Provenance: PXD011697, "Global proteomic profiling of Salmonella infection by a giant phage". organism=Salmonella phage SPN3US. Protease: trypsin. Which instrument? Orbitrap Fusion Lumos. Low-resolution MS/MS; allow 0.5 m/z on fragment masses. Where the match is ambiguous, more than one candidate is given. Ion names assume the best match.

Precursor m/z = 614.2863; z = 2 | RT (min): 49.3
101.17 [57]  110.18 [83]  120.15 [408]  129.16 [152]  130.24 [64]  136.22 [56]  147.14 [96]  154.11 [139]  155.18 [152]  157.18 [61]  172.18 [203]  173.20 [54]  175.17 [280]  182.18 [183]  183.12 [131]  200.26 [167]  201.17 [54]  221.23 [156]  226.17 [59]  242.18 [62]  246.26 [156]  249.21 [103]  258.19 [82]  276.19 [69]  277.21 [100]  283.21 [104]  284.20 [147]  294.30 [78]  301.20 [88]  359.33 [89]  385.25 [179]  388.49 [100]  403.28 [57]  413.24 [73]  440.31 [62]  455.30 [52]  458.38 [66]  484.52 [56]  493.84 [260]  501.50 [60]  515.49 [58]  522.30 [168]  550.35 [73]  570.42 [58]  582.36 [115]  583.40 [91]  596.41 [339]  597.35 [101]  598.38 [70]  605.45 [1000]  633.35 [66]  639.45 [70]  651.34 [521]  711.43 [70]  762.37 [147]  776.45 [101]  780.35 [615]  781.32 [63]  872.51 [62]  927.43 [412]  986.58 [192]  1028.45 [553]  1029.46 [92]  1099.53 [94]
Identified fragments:
175.17: y1+ +R
246.26: y2+ +A
359.33: y3+ +I
522.30: y4+ +M[+31.9898]
651.34: y5+ +E
780.35: y6+ +E
927.43: y7+ +F
1028.45: y8+ +T
1099.53: y9+ +A
550.35: y9++
200.26: b2+ +QA
301.20: b3+ +T
157.18: y1-H2O+
633.35: y5-H2O+
762.37: y6-H2O+
455.30: y7-H2O++
182.18: b2-H2O+
283.21: b3-H2O+
284.20: b3-NH3+
101.17: a1+
172.18: a2+
605.45: precursor-H2O++
120.15: imm F
781.32: y6+ iso1
1029.46: y8+ iso1
Best candidate: QATFEEM[+31.9898]IAR (0.90)
Modifications: dioxidation on M7; Mass error: -1.7 ppm; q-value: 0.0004; Neutral mass: 1226.558 Da; Residues whose order the peaks leave open: none